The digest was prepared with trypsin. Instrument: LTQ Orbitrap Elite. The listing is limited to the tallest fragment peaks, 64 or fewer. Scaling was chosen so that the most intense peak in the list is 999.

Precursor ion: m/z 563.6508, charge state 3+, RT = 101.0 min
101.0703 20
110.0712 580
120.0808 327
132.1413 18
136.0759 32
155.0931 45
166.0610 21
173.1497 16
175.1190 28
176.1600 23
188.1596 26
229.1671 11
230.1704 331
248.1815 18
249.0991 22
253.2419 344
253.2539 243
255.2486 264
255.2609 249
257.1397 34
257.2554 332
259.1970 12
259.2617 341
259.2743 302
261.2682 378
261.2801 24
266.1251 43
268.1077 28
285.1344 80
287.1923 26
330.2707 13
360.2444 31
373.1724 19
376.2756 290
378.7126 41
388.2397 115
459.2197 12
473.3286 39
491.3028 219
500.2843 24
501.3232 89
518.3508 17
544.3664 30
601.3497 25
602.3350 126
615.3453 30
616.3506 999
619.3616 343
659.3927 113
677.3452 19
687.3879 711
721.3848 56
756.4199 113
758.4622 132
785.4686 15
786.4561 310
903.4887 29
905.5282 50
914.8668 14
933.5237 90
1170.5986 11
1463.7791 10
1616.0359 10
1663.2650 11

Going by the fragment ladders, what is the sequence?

From precursor m/z 563.6508 and charge 3+, the neutral mass comes to 1687.931 Da.

From a start of water plus a proton (19.018), the y ions read from the C-terminal end:
y1 376.2756: +357.2578 = K(+229.16)
y2 491.3028: +115.0272 = D
y3 619.3616: +128.0588 = Q
y4 756.4199: +137.0583 = H
y5 903.4887: +147.0688 = F
Difference between MH+ and the last y ion: 785.45 = a gap that this step does not resolve

b series from the N-terminal end, starting value H+ (1.007):
b1 287.1923: +286.1850 = G with the terminal +229.16
b2 388.2397: +101.0474 = T
b3 501.3232: +113.0835 = L/I
b4 616.3506: +115.0274 = D
b5 687.3879: +71.0373 = A
b6 786.4561: +99.0682 = V
b7 933.5237: +147.0676 = F

Calculated mass 1687.930 Da; matched peptide (tmt)-GTIDAVFHQDK(tmt). These steps cannot tell L from I.

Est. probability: 0.99
Matched peaks: 376.2756: y(1) | 491.3028: y(2) | 619.3616: y(3) | 756.4199: y(4) | 378.7126: y(4)²⁺ | 903.4887: y(5) | 287.1923: b(1) | 388.2397: b(2) | 501.3232: b(3) | 616.3506: b(4) | 687.3879: b(5) | 786.4561: b(6) | 933.5237: b(7) | 601.3497: y(3)-H2O | 602.3350: y(3)-NH3 | 259.1970: a(1) | 360.2444: a(2) | 473.3286: a(3) | 659.3927: a(5) | 758.4622: a(6) | 905.5282: a(7) | 257.1397: internal FH-CO | 266.1251: internal HQ | 285.1344: internal FH | 101.0703: imm. Q | 110.0712: imm. H | 120.0808: imm. F | 230.1704: cleaved tag